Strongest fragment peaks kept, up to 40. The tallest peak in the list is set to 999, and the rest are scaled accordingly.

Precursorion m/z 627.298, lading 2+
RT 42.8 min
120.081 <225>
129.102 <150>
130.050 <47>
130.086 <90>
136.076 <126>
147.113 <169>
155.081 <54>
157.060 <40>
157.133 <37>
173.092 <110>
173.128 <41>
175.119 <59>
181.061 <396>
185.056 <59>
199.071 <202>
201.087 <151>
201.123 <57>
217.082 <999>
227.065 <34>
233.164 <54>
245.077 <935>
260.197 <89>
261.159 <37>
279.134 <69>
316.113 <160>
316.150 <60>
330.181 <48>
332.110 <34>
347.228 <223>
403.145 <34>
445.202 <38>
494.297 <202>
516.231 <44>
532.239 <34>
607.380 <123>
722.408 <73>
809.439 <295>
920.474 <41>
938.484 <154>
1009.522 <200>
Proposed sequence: DEAESDIFSIK
Conf.: near certain, 99%
Mods: none | Matched intensity: 79% | Backbone bonds with an ion: 9 of 10 | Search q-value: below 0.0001 | Protein: Complement component 1 Q subcomponent-binding protein, mitochondrial (C1qbp, O35658) | Residues: 193-203 | Taxon: Mus musculus | Measured neutral mass: 1252.581 Da | Cleavage: one end was not made by the enzyme | Residues whose order the peaks leave open: D1-E2
Fragment ions:
  120.081 imm(F)
  129.102 y1-H2O
  130.086 y1-NH3
  147.113 y1
  173.092 internal EA-CO
  173.128 internal SI-CO
  201.087 internal EA
  201.123 internal SI
  217.082 a2
  227.065 b2-H2O
  233.164 internal IF-CO
  245.077 b2
  260.197 y2
  261.159 internal IF
  316.113 b3
  316.150 internal SDI
  332.110 internal ESD
  347.228 y3
  403.145 internal AESD
  494.297 y4
  607.380 y5
  722.408 y6
  809.439 y7
  920.474 y8-H2O
  938.484 y8
  1009.522 y9

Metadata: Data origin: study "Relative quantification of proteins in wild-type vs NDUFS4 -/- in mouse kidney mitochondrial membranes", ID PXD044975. Source organism: Mus musculus. Sample details: material: kidney mitochondrial membranes; genotype: wild type; health: healthy; time: age 4-5 weeks. Digested with trypsin. Fragment spectra were generated by HCD and measured on Q Exactive HF.